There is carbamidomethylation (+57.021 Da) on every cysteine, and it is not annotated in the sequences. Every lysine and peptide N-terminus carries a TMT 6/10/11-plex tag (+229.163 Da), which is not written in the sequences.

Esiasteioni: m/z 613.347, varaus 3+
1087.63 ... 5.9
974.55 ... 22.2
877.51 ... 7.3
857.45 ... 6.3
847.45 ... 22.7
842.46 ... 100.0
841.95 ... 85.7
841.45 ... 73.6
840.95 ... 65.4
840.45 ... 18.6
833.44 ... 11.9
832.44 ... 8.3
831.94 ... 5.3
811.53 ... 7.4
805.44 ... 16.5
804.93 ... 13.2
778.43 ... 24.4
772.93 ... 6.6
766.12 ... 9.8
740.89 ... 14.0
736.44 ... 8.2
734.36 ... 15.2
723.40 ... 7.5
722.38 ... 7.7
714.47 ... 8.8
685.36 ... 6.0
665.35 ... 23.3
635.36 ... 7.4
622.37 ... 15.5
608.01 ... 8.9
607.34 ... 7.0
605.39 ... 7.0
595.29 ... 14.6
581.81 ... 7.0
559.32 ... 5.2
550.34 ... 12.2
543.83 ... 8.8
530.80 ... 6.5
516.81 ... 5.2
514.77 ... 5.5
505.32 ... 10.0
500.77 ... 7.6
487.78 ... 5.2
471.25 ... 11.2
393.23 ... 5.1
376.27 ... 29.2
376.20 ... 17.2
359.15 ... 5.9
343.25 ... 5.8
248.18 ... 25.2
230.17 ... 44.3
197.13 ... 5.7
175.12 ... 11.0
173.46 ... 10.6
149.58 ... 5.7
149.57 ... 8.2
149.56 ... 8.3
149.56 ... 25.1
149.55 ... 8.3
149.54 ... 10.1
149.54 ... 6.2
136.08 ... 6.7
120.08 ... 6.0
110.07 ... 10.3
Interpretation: YSDRIPVICEK
Estimated confidence: 99%
Mods: only the fixed ones
From protein: Autophagy-related protein (CTHT_0004990, G0RY09)
Location: 25-35
Taxon: Chaetomium thermophilum
Fragment annotation: 376.27 is y(1)+ | 505.32 is y(2)+ | 665.35 is y(3)+ | 778.43 is y(4)+ | 877.51 is y(5)+ | 974.55 is y(6)+ | 487.78 is y(6)++ | 1087.63 is y(7)+ | 622.37 is y(8)++ | 723.40 is y(10)++ | 393.23 is b(1)+ | 595.29 is b(3)+ | 376.20 is b(4)++ | 530.80 is b(7)++ | 734.36 is b(4)-NH3+ | 847.45 is b(5)-NH3+ | 607.34 is precursor-H2O+++ | 136.08 is imm(Y) | 230.17 is whole tag

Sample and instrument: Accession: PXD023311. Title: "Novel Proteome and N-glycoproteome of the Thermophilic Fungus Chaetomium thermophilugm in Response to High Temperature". Source species: Thermochaetoides thermophila. Sample details: strain: CGMCC 3.17990; material: mycelium; medium: CCM medium; time: 3 days growth; temperature: 30, 50 and 55 °C mixed in one TMT set; fraction: 10. The proteins had been digested by trypsin. Note that the data were acquired on Q Exactive Plus with HCD fragmentation.